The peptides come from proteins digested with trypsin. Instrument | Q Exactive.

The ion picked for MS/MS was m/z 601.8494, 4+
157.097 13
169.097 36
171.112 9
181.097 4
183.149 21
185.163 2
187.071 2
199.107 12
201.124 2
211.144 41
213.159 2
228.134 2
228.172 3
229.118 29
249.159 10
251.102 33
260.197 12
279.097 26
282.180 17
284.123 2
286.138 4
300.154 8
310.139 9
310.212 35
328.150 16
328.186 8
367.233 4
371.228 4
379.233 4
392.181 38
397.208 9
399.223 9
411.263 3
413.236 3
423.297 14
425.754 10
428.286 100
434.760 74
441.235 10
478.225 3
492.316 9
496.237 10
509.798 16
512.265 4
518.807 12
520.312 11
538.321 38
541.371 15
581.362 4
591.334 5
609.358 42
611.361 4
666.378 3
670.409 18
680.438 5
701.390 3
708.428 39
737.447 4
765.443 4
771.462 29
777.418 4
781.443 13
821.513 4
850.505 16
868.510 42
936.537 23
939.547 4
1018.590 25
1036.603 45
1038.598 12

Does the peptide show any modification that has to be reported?
None to report.

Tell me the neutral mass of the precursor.
The calculation (m/z − 1.00728) × 4 returns 2403.368 Da.

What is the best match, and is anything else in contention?
GVPLVLDAVIDYLPAPTEIPAIK 0.99

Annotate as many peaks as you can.
157.097 → b2
169.097 → int PA
171.112 → int AV
181.097 → int PT-H2O
183.149 → int PL-CO
185.163 → int LV-CO
187.071 → int DA
199.107 → int PT
201.124 → int LD-CO
211.144 → int PL
213.159 → int LV
229.118 → int LD
251.102 → int DY-CO
260.197 → y2
279.097 → int DY
282.180 → int LPA
286.138 → int DAV
300.154 → int LDA
310.139 → int PTE-H2O
310.212 → int VPL
328.150 → int PTE
328.186 → int VLD
367.233 → b4
379.233 → int LPAP
392.181 → int IDY
399.223 → int VLDA
411.263 → y4-NH3
423.297 → int PLVL
425.754 → y8-H2O^2
428.286 → y4
434.760 → y8^2
441.235 → int PTEI
496.237 → int PAPTE
509.798 → y10-H2O^2
518.807 → y10^2
538.321 → int PLVLD
541.371 → y5
609.358 → int PLVLDA
670.409 → y6
765.443 → b8
771.462 → y7
850.505 → y8-H2O
868.510 → y8
939.547 → y9
1018.590 → y10-H2O
1036.603 → y10

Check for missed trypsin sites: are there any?
There are none.

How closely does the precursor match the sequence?
The calculated m/z equals 601.8489; accordingly, the error equals +0.8 ppm.